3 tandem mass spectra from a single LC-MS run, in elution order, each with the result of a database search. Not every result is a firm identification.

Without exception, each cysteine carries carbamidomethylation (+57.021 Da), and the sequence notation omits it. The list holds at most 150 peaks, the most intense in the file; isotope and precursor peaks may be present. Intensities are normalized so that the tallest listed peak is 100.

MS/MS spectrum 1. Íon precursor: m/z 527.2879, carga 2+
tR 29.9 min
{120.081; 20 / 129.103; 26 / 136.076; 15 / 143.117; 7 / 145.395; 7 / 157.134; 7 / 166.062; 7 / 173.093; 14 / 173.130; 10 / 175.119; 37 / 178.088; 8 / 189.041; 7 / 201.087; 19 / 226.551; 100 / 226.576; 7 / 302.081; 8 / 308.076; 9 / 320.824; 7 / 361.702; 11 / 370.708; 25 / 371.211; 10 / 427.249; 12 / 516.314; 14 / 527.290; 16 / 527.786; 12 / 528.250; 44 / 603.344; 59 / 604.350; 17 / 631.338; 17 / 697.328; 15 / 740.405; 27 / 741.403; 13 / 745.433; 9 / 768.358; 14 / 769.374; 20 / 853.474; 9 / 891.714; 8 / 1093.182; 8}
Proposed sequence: AELHSELVR, probability 99%
Fragment matches:
- y1, 175.119
- y4, 516.314
- y5, 603.344
- y6, 740.405
- y6++, 370.708
- y7++, 427.249
- b2, 201.087
- y6-H2O++, 361.702
- a2, 173.093
- prec++, 527.290
- y6++ isotope, 371.211
- y5 isotope, 604.350
- y6 isotope, 741.403

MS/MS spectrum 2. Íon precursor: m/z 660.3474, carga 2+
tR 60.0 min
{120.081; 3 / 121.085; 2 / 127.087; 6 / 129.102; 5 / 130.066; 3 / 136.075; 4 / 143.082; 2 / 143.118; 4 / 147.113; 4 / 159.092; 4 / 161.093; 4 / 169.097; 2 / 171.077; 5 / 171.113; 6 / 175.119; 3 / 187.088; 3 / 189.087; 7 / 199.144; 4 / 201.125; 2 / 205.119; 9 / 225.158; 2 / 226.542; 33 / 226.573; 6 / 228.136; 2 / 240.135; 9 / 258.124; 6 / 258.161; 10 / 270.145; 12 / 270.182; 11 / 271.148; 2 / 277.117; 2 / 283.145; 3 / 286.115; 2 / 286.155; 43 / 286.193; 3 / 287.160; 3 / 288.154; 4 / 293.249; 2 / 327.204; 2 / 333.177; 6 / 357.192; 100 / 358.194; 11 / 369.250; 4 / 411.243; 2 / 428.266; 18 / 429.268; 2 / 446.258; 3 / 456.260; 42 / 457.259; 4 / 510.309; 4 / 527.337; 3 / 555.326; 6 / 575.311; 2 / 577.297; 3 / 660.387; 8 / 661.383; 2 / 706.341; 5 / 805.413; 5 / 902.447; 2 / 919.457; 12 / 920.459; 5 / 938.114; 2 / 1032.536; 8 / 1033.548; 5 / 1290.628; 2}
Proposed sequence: STVLNVEMVGE[Methyl]K, probability 40%; or STVLNVE[Methyl]MVGEK, probability 5%
The fragments leave the site open.
Fragment matches for the first candidate:
- y1, 147.113
- y4, 446.258
- y5, 577.297
- y6, 706.341
- y7, 805.413
- y8, 919.457
- y9, 1032.536
- b2, 189.087
- b3, 288.154
- y1-H2O, 129.102
- b2-H2O, 171.077
- b3-H2O, 270.145
- a2, 161.093
- b3-H2O isotope, 271.148
- y8 isotope, 920.459
- y9 isotope, 1033.548

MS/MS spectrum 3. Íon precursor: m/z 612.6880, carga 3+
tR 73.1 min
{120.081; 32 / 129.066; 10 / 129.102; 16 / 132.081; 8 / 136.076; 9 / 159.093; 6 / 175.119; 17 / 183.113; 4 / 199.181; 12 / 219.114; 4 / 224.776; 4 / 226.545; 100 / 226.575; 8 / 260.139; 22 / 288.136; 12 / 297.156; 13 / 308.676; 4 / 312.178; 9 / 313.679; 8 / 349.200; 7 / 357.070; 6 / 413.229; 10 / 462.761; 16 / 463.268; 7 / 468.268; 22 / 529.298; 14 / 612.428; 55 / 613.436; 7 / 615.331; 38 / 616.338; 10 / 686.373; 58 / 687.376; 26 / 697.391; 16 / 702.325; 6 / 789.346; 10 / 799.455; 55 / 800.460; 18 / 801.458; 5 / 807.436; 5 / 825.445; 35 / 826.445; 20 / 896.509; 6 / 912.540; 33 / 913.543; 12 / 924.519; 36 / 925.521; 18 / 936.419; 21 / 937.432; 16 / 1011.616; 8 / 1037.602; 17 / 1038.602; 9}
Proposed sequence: unidentified

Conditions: The origin of the sample is Fomitopsis pinicola. Protease: trypsin. The mass spectrometer was Orbitrap Exploris 480.